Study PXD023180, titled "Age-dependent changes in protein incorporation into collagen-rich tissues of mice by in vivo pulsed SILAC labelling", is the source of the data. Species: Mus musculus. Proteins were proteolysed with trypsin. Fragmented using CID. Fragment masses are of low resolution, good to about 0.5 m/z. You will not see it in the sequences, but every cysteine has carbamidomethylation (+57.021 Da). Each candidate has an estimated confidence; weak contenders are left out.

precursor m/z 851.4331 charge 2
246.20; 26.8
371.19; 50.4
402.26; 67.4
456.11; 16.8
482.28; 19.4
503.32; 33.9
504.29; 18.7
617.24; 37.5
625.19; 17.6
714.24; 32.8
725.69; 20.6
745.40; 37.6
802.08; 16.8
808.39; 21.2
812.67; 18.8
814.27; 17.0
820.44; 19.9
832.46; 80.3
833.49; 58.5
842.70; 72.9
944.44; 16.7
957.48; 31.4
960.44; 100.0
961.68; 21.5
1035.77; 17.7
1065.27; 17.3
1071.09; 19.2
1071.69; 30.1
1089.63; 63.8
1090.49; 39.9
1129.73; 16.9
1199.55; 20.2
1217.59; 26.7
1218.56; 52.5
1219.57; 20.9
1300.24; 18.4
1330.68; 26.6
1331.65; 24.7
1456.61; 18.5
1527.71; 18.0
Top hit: WALLQ(+0.98)EQSQNTGVAR - fair, 75%; else WALLQEQ(+0.98)SQNTGVAR - speculative, 20%
These differ only in where the modification sits.
Peak labels, taking the likeliest candidate:
246.20	y2
371.19	b3
402.26	y4
503.32	y5
617.24	y6
745.40	y7
832.46	y8
842.70	prec-H2O++
957.48	b8
960.44	y9
1089.63	y10
1090.49	y10 iso1
1199.55	b10
1218.56	y11
1219.57	y11 iso1
1331.65	y12
1456.61	b13
1527.71	b14